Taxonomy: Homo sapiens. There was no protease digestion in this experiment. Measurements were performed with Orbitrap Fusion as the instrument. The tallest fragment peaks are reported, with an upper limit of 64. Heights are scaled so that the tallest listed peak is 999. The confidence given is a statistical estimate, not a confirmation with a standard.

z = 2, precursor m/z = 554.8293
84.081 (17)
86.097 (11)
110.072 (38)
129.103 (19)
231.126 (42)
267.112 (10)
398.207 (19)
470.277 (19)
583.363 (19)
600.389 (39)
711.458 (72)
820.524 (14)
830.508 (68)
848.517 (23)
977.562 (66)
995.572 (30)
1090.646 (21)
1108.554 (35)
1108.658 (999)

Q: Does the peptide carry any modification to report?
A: The answer is no.

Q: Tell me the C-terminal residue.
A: Leucine or isoleucine, i.e. L/I.

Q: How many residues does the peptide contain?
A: It contains 9 residues.

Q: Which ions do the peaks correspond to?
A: y3+ 398.207 | b4+ 470.277 | b5+ 583.363 | b6+ 711.458 | b7+ 848.517 | b8+ 977.562 | b7-H2O+ 830.508 | a7+ 820.524 | parent+ 1108.658 | K-NH3 immonium 84.081 | L/I immonium 86.097 | H immonium 110.072

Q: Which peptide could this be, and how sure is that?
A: RLAELKHEL - 99%

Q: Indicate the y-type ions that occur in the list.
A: y3.

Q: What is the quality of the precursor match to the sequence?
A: Error +3.6 ppm vs. calculated m/z 554.8273.